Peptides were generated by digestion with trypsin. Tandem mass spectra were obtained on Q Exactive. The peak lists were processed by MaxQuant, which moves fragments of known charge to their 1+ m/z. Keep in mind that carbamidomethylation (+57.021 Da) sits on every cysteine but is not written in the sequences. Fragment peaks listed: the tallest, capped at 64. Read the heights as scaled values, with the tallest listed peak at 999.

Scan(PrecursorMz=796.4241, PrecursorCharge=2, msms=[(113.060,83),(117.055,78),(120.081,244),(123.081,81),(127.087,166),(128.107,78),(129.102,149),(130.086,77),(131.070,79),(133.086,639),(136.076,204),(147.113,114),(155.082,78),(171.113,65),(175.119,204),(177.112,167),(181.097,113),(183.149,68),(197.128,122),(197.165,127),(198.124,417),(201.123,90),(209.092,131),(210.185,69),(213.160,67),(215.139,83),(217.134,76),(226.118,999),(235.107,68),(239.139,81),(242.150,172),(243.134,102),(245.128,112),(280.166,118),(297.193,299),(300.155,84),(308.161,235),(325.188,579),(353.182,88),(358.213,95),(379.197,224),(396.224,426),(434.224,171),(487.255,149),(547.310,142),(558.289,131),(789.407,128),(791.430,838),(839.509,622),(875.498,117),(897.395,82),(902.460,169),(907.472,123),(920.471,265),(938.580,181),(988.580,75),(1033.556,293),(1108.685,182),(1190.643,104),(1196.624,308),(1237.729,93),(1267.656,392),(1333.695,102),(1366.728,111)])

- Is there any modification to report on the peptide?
  Modified: yes (an acetaldehyde adduct on the N-terminus).

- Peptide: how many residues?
  14 residues.

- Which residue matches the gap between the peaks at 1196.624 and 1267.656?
  That is a gap of 71.032, so it matches alanine (A) (residue mass 71.037).

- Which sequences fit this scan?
  [Delta:H(2)C(2)]-QAVAYLEPFIEASK, probability 90%

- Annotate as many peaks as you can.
  b2	226.12
y7	791.43
b3	325.19
b4	396.22
a2	198.12
y11	1267.66
y10	1196.62
a3	297.19
y9	1033.56
y8	920.47
Imm-F	120.08
b3-NH3	308.16
b4-NH3	379.20
Imm-Y	136.08
internal AVA	242.15
y4	434.22
y8-H2O	902.46
a1	127.09
internal LEPF	487.26
y1-H2O	129.10
y5	547.31
internal PFIEA	558.29
b2-NH3	209.09
y1	147.11
internal PF	245.13
y12	1366.73
internal LE	243.13
internal PFI	358.21
internal LE-CO	215.14
b1	155.08
y1-NH3	130.09
internal PF-CO	217.13
internal AY	235.11
internal AV	171.11

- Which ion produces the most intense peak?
  The m/z 226.118 peak is b2, meaning the first 2 residues (QA), charge 1+.

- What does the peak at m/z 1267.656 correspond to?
  Ion: y11. m/z: 1267.656. Corresponds to the last 11 residues (AYLEPFIEASK), charge 1+.

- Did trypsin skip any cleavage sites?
  None present.

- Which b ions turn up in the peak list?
  b1, b2, b3 and b4.